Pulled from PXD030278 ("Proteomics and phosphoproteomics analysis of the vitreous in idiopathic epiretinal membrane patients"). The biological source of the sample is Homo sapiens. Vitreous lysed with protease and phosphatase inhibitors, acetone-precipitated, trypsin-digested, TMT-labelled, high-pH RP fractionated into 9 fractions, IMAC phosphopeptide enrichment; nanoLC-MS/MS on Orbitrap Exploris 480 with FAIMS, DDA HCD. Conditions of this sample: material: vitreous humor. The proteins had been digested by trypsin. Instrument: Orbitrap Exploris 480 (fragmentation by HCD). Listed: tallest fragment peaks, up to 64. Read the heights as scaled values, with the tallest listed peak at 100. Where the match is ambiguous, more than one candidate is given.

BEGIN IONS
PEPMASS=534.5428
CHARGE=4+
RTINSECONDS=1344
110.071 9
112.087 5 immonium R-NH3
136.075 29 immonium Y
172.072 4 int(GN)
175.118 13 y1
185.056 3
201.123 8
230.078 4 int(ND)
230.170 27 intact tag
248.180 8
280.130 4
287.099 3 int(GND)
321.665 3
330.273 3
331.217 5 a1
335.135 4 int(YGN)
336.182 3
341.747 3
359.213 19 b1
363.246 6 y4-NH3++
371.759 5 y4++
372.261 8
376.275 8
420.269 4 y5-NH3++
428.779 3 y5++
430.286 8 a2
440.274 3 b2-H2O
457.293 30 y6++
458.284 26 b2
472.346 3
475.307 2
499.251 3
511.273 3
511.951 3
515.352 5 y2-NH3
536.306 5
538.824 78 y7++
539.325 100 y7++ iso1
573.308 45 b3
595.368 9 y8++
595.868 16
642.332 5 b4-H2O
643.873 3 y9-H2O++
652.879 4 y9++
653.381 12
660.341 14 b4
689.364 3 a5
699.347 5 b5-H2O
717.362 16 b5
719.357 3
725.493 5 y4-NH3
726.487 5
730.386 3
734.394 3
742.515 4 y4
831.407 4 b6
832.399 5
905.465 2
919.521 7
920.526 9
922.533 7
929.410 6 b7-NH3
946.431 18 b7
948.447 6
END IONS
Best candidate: [+229.1629]-EVDSGNDIYGNPIK[+229.1629]R
Confidence: 0.99
PTMs: a TMT 6/10/11-plex tag on the N-terminus and a TMT 6/10/11-plex tag on K14 | Theoretical neutral mass: 2134.1424 Da | Intensity explained: 77% | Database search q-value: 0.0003 | Source protein: Metalloproteinase inhibitor 2 (TIMP2, P16035) | Location: 54-68 | Taxon: Homo sapiens | Measured neutral mass: 2134.142 Da | Stretches of unproven order: P12-K14